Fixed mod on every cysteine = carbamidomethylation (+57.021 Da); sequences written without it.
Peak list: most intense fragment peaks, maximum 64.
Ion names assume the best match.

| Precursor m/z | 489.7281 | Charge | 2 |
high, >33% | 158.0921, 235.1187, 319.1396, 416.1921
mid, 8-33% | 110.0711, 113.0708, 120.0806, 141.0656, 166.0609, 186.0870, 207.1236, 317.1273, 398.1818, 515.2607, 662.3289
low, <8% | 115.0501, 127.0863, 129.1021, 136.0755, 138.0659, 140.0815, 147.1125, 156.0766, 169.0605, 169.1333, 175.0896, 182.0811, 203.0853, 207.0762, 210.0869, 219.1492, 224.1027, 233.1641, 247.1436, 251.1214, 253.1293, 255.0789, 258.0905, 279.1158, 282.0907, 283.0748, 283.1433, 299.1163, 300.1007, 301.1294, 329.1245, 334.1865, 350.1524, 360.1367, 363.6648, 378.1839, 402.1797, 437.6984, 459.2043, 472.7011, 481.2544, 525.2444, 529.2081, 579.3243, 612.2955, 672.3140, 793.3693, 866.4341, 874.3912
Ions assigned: 182.0811 is y1, 319.1396 is y2, 416.1921 is y3, 515.2607 is y4, 662.3289 is y5, 793.3693 is y6, 186.0870 is b2, 317.1273 is b3, 301.1294 is y2-18, 398.1818 is y3-18, 169.0605 is b2-17, 299.1163 is b3-18, 300.1007 is b3-17, 158.0921 is a2, 175.0896 is int AM-28, 203.0853 is int AM, 207.1236 is int PH-28, 219.1492 is int FV-28, 235.1187 is int PH, 247.1436 is int FV, 251.1214 is int MF-28, 279.1158 is int MF, 334.1865 is int VPH, 350.1524 is int AMF, 378.1839 is int MFV, 481.2544 is int FVPH, 110.0711 is immonium H, 120.0806 is immonium F, 136.0755 is immonium Y
Leading candidate: NAMFVPHY (prob. 0.99)
Modified residues: none; Share of listed intensity explained: 78%; Backbone bonds with an ion: 6 of 7; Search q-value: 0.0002; Observed mass: 977.442 Da; Termini: one end was not made by the enzyme

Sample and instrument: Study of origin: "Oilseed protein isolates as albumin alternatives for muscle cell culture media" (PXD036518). The sample: organism: Glycine max; material: soybean protein isolate; extract: alkaline extraction, acid precipitation, soluble at pH 7.2, ultrafiltration 3 kDa. The protease used was trypsin. Fragmentation by HCD; spectra measured on Orbitrap Exploris 480.